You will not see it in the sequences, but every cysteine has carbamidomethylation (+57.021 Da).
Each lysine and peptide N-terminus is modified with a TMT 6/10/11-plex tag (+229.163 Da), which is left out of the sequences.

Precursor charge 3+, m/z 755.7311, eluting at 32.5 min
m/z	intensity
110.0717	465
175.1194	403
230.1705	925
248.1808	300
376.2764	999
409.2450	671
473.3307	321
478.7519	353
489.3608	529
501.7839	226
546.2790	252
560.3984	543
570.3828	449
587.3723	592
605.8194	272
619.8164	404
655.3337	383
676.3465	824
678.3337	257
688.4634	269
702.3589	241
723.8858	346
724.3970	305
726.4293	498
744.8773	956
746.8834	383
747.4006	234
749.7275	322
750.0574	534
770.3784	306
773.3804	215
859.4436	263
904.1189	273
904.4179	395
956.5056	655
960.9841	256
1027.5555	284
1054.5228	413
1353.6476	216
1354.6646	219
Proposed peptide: DKDNCFATEGPNLVAR
Assignment confidence: strong, 90%
Could also be: n/a
Elemental formula: C91[13C]8H159N25[15N]2O31S
Calculated monoisotopic mass: 2264.1625 Da
Error: +4.0 ppm
Intensity explained: 35%
Bonds covered: 7 of 15
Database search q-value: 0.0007
Protein: Albumin (Alb, P02770)
Precursor neutral mass: 2264.171 Da
Cleavage: one end was not made by the enzyme
Order not fixed by the main ion series: D1-D3, N4-C5, T8-E9, G10-L13, V14-A15
What each peak is:
230.1705,intact tag
409.2450,b(3) 2+
956.5056,y(9)
750.0574,p-NH3 3+
726.4293,y(7)
619.8164,b(6) 2+
175.1194,y(1)
655.3337,b(7) 2+
749.7275,p-H2O 3+
770.3784,b(9) 2+
1027.5555,y(10)
960.9841,b(13) 2+
546.2790,b(5) 2+

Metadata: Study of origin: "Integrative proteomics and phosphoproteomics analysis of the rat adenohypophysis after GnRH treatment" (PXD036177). The material is from Rattus norvegicus. Experimental condition: material: adenohypophysis; multiplexed conditions: negative control and GnRH (gonadorelin) treated. For digestion, trypsin was used. MS/MS on Q Exactive HF, fragmentation by HCD.